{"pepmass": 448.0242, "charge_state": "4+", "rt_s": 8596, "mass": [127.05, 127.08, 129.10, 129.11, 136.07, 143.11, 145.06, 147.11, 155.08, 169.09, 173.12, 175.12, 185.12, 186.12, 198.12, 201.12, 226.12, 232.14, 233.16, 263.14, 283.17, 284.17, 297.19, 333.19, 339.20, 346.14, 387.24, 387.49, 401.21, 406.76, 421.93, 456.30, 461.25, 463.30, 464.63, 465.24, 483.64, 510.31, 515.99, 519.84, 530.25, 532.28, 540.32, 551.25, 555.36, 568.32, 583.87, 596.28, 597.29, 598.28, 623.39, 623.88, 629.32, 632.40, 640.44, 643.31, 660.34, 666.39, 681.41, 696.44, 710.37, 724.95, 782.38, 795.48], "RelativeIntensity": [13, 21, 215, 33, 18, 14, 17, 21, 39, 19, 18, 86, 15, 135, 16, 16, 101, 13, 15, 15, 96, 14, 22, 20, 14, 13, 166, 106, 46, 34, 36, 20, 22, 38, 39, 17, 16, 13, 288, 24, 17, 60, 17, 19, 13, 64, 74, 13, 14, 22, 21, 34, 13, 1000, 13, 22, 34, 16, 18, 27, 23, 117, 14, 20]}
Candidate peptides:
#1 GSVPGKPGALLSIR[+14.0157]PAVR (confidence 80%)
#2 GSVPGKPGALLSIRPAVR[+14.0157] (confidence 5%)
Measured neutral mass: 1788.068 Da
Fragment matches (first sequence):
175.12	y1
406.76	y7(2+)
463.30	y8(2+)
519.84	y9(2+)
555.36	y10(2+)
583.87	y11(2+)
632.40	y12(2+)
421.93	y12(3+)
696.44	y13(2+)
464.63	y13(3+)
724.95	y14(2+)
483.64	y14(3+)
515.99	y15(3+)
387.24	y15(4+)
795.48	y7-NH3
623.39	y12-H2O(2+)
623.88	y12-NH3(2+)
127.05	b2-H2O
226.12	b3-H2O
186.12	GK internal
201.12	LS internal
283.17	PGK internal
339.20	PGAL internal
387.49	y15(4+) iso1

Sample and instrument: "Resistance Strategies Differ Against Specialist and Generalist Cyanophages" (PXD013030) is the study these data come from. Conditions of this sample: organism: Synechococcus; treatment: cyanophage infection. For digestion, trypsin was used. These are HCD spectra acquired on Q Exactive.